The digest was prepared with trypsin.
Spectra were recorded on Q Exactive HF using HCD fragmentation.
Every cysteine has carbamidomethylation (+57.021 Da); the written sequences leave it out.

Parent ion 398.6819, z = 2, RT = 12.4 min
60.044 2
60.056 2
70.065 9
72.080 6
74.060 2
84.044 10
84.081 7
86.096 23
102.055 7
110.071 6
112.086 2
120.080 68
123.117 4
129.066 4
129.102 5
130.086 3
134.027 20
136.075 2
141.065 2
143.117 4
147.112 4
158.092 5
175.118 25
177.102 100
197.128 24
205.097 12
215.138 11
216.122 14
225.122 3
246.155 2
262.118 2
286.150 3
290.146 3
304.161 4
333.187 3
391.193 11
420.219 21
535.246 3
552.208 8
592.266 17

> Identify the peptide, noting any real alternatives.
- GFGDSSAR (very strong)

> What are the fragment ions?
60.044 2 imm S
60.056 2 unassigned
70.065 9 unassigned
72.080 6 unassigned
74.060 2 unassigned
84.044 10 unassigned
84.081 7 unassigned
86.096 23 unassigned
102.055 7 unassigned
110.071 6 unassigned
112.086 2 imm R-NH3
120.080 68 imm F
123.117 4 unassigned
129.066 4 unassigned
129.102 5 unassigned
130.086 3 unassigned
134.027 20 unassigned
136.075 2 unassigned
141.065 2 unassigned
143.117 4 unassigned
147.112 4 unassigned
158.092 5 y1-NH3
175.118 25 y1
177.102 100 a2
197.128 24 unassigned
205.097 12 b2
215.138 11 unassigned
216.122 14 unassigned
225.122 3 unassigned
246.155 2 y2
262.118 2 b3
286.150 3 unassigned
290.146 3 unassigned
304.161 4 unassigned
333.187 3 y3
391.193 11 unassigned
420.219 21 y4
535.246 3 y5
552.208 8 unassigned
592.266 17 y6